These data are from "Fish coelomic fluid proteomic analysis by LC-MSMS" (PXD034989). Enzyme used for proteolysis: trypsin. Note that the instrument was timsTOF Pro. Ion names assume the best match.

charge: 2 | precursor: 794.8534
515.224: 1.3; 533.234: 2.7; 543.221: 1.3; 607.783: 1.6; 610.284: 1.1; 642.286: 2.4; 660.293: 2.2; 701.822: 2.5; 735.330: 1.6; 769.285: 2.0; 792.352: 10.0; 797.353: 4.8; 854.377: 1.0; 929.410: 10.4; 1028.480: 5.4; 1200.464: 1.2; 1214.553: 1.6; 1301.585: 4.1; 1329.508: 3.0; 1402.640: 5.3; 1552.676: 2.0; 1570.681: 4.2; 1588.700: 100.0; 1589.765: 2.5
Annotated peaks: y6 = 735.330, y7 +G = 792.352, y8 +H = 929.410, y9 +V = 1028.480, y10 +W = 1214.553, y10(2+) = 607.783, y11 +S = 1301.585, y12 +T = 1402.640, y12(2+) = 701.822, b6 = 660.293, b7 +H = 797.353, b8 +G = 854.377, b11 +GC[+57.0215]E = 1200.464, b12 +E = 1329.508, b5-H2O = 543.221, b6-H2O = 642.286, precursor = 1588.700
Rank 1: GETSWVHGGC[+57.0215]EEIK
Confidence: near certain, 99%
Theoretical neutral mass: 1587.6988 Da
Precursor error: -4.1 ppm
Share of listed intensity explained: 91%
Bonds covered: 9 of 13
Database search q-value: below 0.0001
Source protein: Ectonucleotide pyrophosphatase/phosphodiesterase 2 (LOC116055694, A0A8C9XMB3)
Neutral mass: 1587.692 Da
Order not fixed by the main ion series: G1-E2, G9-E11, I13-K14